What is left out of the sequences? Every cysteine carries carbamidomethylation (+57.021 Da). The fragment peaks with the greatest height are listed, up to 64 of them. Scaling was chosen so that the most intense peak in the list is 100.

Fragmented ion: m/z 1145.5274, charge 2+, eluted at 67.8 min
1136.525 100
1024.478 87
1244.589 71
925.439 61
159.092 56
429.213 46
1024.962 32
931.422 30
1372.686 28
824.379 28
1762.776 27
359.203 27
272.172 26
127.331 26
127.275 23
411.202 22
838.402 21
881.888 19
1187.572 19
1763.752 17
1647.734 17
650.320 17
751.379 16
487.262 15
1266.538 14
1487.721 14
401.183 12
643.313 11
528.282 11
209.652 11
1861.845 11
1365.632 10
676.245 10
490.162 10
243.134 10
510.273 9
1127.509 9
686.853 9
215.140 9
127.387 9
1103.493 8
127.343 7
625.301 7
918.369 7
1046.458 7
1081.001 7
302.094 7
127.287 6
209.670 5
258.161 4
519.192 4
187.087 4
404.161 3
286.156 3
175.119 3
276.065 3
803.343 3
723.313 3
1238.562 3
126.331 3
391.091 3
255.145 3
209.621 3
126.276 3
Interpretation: ELWVDCDKGYVSSTYQSPR
Certainty: very high
Formula: C100H148N26O34S
Monoisotopic mass: 2289.0372 Da
Precursor error: +1.3 ppm
Cleavages seen: 18 of 18
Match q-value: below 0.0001
Observed mass: 2289.040 Da
Stretches of unproven order: none
Identified fragments:
| m/z | ion |
|---|---|
| 1136.525 | precursor-H2O²⁺ |
| 1024.478 | y(17)²⁺ |
| 1244.589 | y(11) |
| 925.439 | y(8) |
| 159.092 | imm. W |
| 429.213 | b(3) |
| 931.422 | y(16)²⁺ |
| 1372.686 | y(12) |
| 824.379 | y(14)²⁺ |
| 1762.776 | y(15) |
| 359.203 | y(3) |
| 272.172 | y(2) |
| 411.202 | b(3)-H2O |
| 838.402 | y(7) |
| 881.888 | y(15)²⁺ |
| 1187.572 | y(10) |
| 1647.734 | y(14) |
| 650.320 | y(5) |
| 751.379 | y(6) |
| 487.262 | y(4) |
| 1266.538 | b(10) |
| 1487.721 | y(13) |
| 401.183 | internal WVD |
| 643.313 | b(5) |
| 528.282 | b(4) |
| 1861.845 | y(16) |
| 1365.632 | b(11) |
| 490.162 | internal VDCD |
| 243.134 | b(2) |
| 510.273 | b(4)-H2O |
| 686.853 | y(12)²⁺ |
| 215.140 | a(2) |
| 1103.493 | b(9) |
| 625.301 | b(5)-H2O |
| 918.369 | b(7) |
| 1046.458 | b(8) |
| 1081.001 | y(18)²⁺ |
| 258.161 | internal WV-CO |
| 404.161 | internal CDK |
| 286.156 | internal WV |
| 175.119 | y(1) |
| 276.065 | internal DC |
| 803.343 | b(6) |
| 391.091 | internal DCD |
| 255.145 | y(2)-NH3 |

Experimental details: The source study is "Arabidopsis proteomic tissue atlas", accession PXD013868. The biological material was derived from Arabidopsis thaliana. The sample: strain: Columbia-0; genotype: wild type. The protease used was trypsin. Run on Q Exactive HF, fragmented with HCD.